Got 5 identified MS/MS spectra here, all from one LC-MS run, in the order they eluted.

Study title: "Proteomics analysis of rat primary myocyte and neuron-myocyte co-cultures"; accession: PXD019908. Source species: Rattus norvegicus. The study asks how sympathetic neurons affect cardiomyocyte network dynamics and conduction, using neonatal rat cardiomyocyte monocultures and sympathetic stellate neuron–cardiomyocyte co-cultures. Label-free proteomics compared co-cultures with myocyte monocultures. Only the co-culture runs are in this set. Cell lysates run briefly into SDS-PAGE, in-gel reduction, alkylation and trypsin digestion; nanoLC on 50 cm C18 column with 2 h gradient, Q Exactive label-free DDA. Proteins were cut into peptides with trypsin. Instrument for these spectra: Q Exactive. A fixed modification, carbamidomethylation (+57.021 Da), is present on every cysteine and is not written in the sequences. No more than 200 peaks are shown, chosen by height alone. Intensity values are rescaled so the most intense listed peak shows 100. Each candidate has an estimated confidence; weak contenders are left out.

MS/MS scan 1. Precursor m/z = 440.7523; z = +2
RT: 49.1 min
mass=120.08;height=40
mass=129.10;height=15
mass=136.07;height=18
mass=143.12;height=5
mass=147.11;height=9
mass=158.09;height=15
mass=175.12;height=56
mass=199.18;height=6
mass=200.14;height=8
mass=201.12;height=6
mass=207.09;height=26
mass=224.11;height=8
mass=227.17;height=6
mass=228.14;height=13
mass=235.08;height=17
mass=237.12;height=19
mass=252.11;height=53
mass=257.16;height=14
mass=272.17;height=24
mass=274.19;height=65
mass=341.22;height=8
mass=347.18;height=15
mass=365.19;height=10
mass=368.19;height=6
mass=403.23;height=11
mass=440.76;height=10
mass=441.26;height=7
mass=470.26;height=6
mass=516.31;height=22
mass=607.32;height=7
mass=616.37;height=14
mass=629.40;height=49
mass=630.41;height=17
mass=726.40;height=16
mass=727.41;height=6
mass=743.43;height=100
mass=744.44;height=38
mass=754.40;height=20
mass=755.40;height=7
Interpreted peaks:
175.12,y1
274.19,y2
403.23,y3
516.31,y4
629.40,y5
743.43,y6
252.11,b2
365.19,b3
607.32,b5
158.09,y1-NH3
257.16,y2-NH3
726.40,y6-NH3
235.08,b2-NH3
347.18,b3-H2O
224.11,a2
440.76,p(2+)
199.18,int. LI-CO
200.14,int. NL-CO
227.17,int. LI
228.14,int. NL
341.22,int. NLI
470.26,int. NLIE
441.26,p(2+) 13C
727.41,y6-NH3 13C
744.44,y6 13C
Top candidate: HNLIEVR - 99%

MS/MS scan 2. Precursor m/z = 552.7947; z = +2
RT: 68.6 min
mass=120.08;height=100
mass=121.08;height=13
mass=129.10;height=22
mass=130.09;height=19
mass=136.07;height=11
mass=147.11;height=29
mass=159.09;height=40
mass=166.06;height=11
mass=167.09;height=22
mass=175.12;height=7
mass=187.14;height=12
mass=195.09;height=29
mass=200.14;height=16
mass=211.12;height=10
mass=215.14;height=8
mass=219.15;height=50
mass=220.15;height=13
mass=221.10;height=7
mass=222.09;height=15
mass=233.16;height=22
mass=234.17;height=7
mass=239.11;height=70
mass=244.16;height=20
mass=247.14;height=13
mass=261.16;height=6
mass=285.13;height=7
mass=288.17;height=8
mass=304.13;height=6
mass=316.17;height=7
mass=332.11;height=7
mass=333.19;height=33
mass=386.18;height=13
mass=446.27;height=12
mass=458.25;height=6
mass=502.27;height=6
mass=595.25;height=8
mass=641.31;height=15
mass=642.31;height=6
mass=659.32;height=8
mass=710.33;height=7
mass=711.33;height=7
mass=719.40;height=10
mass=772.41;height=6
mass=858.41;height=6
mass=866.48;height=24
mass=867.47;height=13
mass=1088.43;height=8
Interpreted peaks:
147.11,y1
333.19,y2
446.27,y3
719.40,y6
866.48,y7
502.27,y8(2+)
239.11,b2
386.18,b3
659.32,b6
772.41,b7
129.10,y1-H2O
130.09,y1-NH3
316.17,y2-NH3
221.10,b2-H2O
641.31,b6-H2O
211.12,a2
120.08,F immonium
159.09,W immonium
121.08,F immonium 13C
642.31,b6-H2O 13C
Top candidate: THFSSVLWK - 99%

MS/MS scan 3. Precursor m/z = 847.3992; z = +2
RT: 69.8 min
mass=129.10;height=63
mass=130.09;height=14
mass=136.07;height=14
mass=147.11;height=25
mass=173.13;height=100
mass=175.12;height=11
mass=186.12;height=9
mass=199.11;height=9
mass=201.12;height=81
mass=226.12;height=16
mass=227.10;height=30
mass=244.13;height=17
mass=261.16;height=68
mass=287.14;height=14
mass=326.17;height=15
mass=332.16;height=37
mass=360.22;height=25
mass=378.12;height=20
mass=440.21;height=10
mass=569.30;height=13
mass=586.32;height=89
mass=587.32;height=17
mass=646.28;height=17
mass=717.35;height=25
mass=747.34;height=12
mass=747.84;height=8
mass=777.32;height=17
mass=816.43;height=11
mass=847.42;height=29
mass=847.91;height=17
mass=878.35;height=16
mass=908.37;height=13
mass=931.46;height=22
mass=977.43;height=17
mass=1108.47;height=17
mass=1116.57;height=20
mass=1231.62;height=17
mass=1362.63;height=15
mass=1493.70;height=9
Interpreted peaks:
147.11,y1
261.16,y2
360.22,y3
586.32,y5
717.35,y6
816.43,y7
931.46,y8
1116.57,y10
1231.62,y11
1362.63,y12
1493.70,y13
747.34,y13(2+)
201.12,b2
332.16,b3
878.35,b8
977.43,b9
1108.47,b10
129.10,y1-H2O
130.09,y1-NH3
244.13,y2-NH3
569.30,y5-NH3
173.13,a2
186.12,int. GK
199.11,int. PE-CO
227.10,int. PE
326.17,int. PEV
378.12,int. MMD
440.21,int. PEVN
587.32,y5 13C
747.84,y13(2+) 13C
Top candidate: SIMMDGKDVMPEVNK - 99%

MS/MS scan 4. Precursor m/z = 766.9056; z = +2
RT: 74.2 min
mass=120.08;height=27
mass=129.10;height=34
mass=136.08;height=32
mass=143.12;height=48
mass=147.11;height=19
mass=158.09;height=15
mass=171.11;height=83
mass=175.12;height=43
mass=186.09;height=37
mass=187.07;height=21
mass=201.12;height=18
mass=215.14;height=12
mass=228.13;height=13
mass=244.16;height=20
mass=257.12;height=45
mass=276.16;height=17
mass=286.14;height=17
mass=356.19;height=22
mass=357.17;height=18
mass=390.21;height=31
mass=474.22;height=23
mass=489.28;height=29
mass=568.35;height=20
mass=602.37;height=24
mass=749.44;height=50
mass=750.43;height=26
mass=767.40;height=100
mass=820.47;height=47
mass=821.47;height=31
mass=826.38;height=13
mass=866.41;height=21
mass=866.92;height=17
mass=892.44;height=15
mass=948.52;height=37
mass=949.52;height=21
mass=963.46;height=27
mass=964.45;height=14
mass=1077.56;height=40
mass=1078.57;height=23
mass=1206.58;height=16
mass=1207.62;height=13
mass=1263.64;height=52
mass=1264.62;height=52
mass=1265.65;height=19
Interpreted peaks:
175.12,y1
276.16,y2
390.21,y3
489.28,y4
602.37,y5
749.44,y6
820.47,y7
948.52,y8
1077.56,y9
1206.58,y10
1263.64,y11
171.11,b2
158.09,y1-NH3
143.12,a2
187.07,int. GE
228.13,int. AVG
286.14,int. VGE
120.08,F immonium
821.47,y7 13C
949.52,y8 13C
1078.57,y9 13C
Top candidate: VAVGEEQAFLVNTR - 99%

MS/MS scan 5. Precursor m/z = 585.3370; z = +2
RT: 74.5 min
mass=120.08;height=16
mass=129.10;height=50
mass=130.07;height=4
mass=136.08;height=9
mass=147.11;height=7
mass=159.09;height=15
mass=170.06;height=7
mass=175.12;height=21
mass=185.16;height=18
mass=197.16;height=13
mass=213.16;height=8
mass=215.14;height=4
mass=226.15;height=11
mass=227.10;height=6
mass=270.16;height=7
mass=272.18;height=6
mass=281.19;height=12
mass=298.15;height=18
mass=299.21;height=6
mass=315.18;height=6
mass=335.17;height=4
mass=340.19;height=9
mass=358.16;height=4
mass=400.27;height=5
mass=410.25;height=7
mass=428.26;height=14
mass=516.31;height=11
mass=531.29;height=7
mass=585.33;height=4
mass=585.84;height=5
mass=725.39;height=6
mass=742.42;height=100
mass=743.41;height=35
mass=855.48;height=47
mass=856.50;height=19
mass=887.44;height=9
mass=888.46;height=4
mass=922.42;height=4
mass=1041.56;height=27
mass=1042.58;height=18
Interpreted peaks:
175.12,y1
516.31,y4
742.42,y6
855.48,y7
1041.56,y8
315.18,b2
428.26,b3
298.15,b2-NH3
410.25,b3-H2O
400.27,a3
585.33,p(2+)
185.16,int. LV-CO
213.16,int. LV
227.10,int. PE
340.19,int. LPE
159.09,W immonium
585.84,p(2+) 13C
743.41,y6 13C
Top candidate: KWLPELVER - 99%